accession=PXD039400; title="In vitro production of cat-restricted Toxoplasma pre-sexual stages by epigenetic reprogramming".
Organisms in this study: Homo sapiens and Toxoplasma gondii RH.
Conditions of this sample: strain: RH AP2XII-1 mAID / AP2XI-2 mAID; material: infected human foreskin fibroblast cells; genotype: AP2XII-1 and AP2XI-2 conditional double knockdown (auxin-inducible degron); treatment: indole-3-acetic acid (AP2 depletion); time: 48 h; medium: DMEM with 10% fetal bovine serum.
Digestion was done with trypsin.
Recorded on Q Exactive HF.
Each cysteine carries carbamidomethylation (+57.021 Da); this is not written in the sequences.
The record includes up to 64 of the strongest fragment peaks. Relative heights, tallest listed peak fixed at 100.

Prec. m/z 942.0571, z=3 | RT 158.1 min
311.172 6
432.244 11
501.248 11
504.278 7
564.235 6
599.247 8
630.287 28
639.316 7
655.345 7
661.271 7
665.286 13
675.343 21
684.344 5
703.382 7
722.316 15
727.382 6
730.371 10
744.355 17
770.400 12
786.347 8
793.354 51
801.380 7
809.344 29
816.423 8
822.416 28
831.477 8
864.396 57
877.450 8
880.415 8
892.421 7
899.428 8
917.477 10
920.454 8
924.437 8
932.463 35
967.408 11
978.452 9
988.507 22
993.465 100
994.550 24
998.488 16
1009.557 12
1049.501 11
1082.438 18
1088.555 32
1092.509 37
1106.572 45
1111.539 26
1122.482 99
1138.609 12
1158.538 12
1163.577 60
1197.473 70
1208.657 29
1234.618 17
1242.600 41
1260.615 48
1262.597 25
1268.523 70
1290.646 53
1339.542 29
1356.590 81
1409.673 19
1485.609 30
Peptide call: RYDETGSTGDDAAESFEEAYEYYR
Match confidence: 0.99
Not ruled out: -
Chemical formula: C121H166N30O49
Precursor error: +2.6 ppm
Intensity explained: 41%
Species: Toxoplasma gondii
Measured neutral mass: 2823.149 Da
Matched peaks:
501.248  y3
630.287  y4
793.354  y5
864.396  y6
1122.482  y8
1356.590  y10
1485.609  y11
564.235  b4
665.286  b5
722.316  b6
809.344  b7
967.408  b9
1082.438  b10
1197.473  b11
599.247  b11²⁺
1268.523  b12
1339.542  b13
661.271  b13-H2O²⁺